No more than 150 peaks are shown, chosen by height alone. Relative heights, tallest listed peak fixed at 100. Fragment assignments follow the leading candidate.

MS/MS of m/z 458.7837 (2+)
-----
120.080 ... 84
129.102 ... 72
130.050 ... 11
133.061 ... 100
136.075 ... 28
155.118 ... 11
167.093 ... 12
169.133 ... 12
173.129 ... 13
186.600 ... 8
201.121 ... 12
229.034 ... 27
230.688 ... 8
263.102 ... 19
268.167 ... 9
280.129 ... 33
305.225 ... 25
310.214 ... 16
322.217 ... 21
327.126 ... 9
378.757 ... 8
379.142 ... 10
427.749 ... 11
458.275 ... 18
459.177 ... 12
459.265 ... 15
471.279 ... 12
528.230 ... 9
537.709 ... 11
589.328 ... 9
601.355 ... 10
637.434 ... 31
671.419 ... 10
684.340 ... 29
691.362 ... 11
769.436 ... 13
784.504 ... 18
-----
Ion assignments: y1 +N 133.061; y2 +F 280.129; y5 +PVL 589.328; b6 637.434; b7 +F 784.504; y2-NH3 263.102; b6-H2O 2+ 310.214; Imm-F 120.080
Top candidate: KKAPVLFN
Assignment confidence: strong, 90%
Could also be: none in contention
Explained intensity: 41%
Cleavages seen: 3 of 7
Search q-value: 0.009
Source protein: NAD(P) transhydrogenase, mitochondrial (NNT, Q13423)
Organism: Homo sapiens
Precursor neutral mass: 915.553 Da

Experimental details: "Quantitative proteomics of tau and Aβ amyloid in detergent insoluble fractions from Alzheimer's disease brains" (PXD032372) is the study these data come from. The sample originates from Homo sapiens. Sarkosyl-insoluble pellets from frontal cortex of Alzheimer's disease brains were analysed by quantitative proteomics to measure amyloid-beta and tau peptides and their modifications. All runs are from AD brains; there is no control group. Conditions of this sample: material: frontal cortex; clinical group: Alzheimer's disease. The peptides come from proteins digested with Lys-N. Fragmentation: HCD; instrument: Orbitrap Eclipse.